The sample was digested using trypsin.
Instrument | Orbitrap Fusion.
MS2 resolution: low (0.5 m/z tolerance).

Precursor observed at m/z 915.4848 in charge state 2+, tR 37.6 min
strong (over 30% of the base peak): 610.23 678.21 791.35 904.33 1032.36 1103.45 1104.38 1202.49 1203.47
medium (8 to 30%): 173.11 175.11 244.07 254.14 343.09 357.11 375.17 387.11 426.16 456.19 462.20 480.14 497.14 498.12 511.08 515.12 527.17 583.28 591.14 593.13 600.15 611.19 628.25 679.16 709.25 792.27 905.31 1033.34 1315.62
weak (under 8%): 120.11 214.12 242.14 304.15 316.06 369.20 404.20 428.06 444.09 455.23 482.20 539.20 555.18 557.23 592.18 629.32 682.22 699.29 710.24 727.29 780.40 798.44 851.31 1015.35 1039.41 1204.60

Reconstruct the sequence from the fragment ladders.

Charge 2+ and m/z 915.4848 put the neutral mass of the precursor at 1828.955 Da.

y ions, from the C-terminus, starting at water plus a proton (19.018):
y1 175.11: +156.09 = R
y2 304.15: +129.04 = E
y3 375.17: +71.02 = A
y4 462.20: +87.03 = S
y5 591.14: +128.94 = E
y6 678.21: +87.07 = S
y7 791.35: +113.14 = L/I
y8 904.33: +112.98 = L/I
y9 1032.36: +128.03 = K/Q
y10 1103.45: +71.09 = A
y11 1202.49: +99.04 = V
y12 1315.62: +113.13 = L/I
Remainder from the last y ion to MH+: 514.34 = an open gap

For the b series, read from the N-terminus and start from a proton (1.007):
b2 173.11: +172.10 = a gap consistent with A + T, or D + G
b4 387.11: +214.00 = a gap consistent with D + V, or L/I + T
b5 515.12: +128.01 = K/Q
b6 628.25: +113.13 = L/I
b7 727.29: +99.04 = V
b8 798.44: +71.15 = A
b10 1039.41: +240.97 = a gap consistent with K/Q + L/I

Putting the steps together: <172.10><214.00>(K/Q)LVA(K/Q)LLSESAER. This is not a full sequence. Leu and Ile weigh the same, so both are written L.

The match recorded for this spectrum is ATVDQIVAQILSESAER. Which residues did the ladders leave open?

172.10: AT, 172.085 by calculation
214.00: VD, 214.095 by calculation
The peptide's calculated mass is 1828.953 Da.

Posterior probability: 0.99
Fragment annotation: 173.11 = b2, 175.11 = y1, 244.07 = a3, 254.14 = b3-H2O, 304.15 = y2, 357.11 = y3-H2O, 369.20 = b4-H2O, 375.17 = y3, 387.11 = b4, 444.09 = y4-H2O, 462.20 = y4, 497.14 = b5-H2O, 515.12 = b5, 591.14 = y5, 592.18 = y5 isotope, 600.15 = a6, 610.23 = b6-H2O, 628.25 = b6, 629.32 = b6 isotope, 678.21 = y6, 679.16 = y6 isotope, 699.29 = a7, 709.25 = b7-H2O, 727.29 = b7, 780.40 = b8-H2O, 791.35 = y7, 792.27 = y7 isotope, 798.44 = b8, 904.33 = y8, 905.31 = y8 isotope, 1015.35 = y9-NH3, 1032.36 = y9, 1033.34 = y9 isotope, 1039.41 = b10, 1103.45 = y10, 1104.38 = y10 isotope, 1202.49 = y11, 1203.47 = y11 isotope, 1315.62 = y12